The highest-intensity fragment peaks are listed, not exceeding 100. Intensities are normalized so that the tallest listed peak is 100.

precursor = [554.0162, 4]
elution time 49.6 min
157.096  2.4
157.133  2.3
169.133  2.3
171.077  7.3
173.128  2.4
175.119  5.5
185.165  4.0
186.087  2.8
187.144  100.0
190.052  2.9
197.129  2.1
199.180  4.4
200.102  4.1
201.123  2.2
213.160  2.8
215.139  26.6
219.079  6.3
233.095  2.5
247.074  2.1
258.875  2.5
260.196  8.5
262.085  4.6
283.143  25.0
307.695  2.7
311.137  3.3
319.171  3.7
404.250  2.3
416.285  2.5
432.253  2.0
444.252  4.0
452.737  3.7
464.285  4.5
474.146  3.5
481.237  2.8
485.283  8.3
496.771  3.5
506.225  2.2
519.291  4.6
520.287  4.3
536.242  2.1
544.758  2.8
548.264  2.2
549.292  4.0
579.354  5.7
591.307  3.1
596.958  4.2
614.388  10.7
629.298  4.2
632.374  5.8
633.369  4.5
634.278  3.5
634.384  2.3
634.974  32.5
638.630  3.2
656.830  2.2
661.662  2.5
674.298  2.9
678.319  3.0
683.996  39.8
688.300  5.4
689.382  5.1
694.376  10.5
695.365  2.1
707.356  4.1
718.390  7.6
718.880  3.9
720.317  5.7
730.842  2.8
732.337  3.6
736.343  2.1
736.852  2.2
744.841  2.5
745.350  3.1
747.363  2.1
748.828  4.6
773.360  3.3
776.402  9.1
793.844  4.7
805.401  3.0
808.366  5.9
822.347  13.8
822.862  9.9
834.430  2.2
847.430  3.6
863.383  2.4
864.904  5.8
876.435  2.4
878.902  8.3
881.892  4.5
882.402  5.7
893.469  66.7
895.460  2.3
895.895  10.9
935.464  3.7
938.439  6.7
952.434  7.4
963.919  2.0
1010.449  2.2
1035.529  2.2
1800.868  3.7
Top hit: YFNNERYEAQRYDGFLK
Probability correct: 90%
Also possible: none
Mods: none
Molecular formula: C101H141N27O30
Calculated mass: 2212.0338 Da
Error: +0.9 ppm
Matched intensity: 18%
Bonds covered: 7 of 16
Protein match: Iron-sulfur clusters transporter ABCB7, mitochondrial (ABCB7, O75027)
Residues: 345-361
Protein's organism: Homo sapiens
Precursor neutral mass: 2212.036 Da
Assigned peaks: {"y2+": 260.196, "y4+": 464.285, "y9++": 549.292, "y14+++": 596.958, "y15+++": 634.974, "y16+++": 683.996, "b2+": 311.137, "b11++": 736.343, "a2+": 283.143}

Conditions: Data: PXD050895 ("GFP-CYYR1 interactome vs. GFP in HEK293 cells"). The sample comes from Homo sapiens. The sample: strain: HEK293; material: cell lysate; extract: GFP-Trap affinity pull-down. Digestion of the proteins employed trypsin. The mass spectrometer used was Q Exactive HF-X, with HCD as the fragmentation method.